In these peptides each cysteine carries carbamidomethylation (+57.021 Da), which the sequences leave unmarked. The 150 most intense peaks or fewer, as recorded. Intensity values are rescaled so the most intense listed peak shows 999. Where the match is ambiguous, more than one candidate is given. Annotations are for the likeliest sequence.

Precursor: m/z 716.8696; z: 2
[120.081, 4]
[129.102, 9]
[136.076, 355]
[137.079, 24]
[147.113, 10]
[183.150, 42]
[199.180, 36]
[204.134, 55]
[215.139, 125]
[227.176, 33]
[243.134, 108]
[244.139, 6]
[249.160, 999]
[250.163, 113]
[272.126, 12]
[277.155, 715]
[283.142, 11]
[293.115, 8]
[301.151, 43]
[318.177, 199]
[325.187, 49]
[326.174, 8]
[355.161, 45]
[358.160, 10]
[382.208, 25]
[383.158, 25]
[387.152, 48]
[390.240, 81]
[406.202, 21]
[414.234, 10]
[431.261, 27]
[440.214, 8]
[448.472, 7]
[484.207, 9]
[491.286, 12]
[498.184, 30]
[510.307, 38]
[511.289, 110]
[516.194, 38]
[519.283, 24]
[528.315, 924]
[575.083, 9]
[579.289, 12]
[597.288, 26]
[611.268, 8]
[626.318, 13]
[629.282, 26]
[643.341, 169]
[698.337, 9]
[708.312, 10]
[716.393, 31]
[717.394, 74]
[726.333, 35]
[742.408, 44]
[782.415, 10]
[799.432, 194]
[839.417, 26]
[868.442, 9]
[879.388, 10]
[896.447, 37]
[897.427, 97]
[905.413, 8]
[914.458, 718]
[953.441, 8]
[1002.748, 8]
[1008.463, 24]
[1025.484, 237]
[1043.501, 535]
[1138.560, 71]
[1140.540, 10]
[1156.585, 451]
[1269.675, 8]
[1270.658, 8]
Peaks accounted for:
* 147.113 = y(1)
* 204.134 = y(2)
* 318.177 = y(3)
* 431.261 = y(4)
* 528.315 = y(5)
* 643.341 = y(6)
* 742.408 = y(7)
* 799.432 = y(8)
* 914.458 = y(9)
* 1043.501 = y(10)
* 1156.585 = y(11)
* 1269.675 = y(12)
* 277.155 = b(2)
* 390.240 = b(3)
* 519.283 = b(4)
* 129.102 = y(1)-H2O
* 301.151 = y(3)-NH3
* 414.234 = y(4)-NH3
* 511.289 = y(5)-NH3
* 626.318 = y(6)-NH3
* 896.447 = y(9)-H2O
* 897.427 = y(9)-NH3
* 1025.484 = y(10)-H2O
* 249.160 = a(2)
* 491.286 = a(4)
* 199.180 = int II-CO
* 215.139 = int IE-CO
* 227.176 = int II
* 243.134 = int IE
* 272.126 = int N[Deamidated]GV
* 325.187 = int PIN
* 358.160 = int IEN[Deamidated]
* 382.208 = int PING
* 387.152 = int N[Deamidated]GVD
* 440.214 = int DPIN
* 136.076 = immonium Y
* 137.079 = immonium Y isotope
* 244.139 = int IE isotope
* 250.163 = a(2) isotope
Possible peptides: {"YIIEN[Deamidated]GVDPINGK": "99%"}
PTMs: deamidation on N5
Precursor error: +0.1 ppm
Matched intensity: 90%
Observed mass: 1431.725 Da

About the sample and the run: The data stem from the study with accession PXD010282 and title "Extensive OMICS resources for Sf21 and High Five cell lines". Species in the dataset: Spodoptera frugiperda and Trichoplusia ni. The sample: strain: High Five; material: cells; extract: tryptic peptides, high pH reversed-phase prefractionated; method: MaxQuant Andromeda peak list, HCD FTMS. Digestion of the proteins employed trypsin. Multiply charged fragments may be listed at their singly charged m/z, since the data were charge-deconvoluted.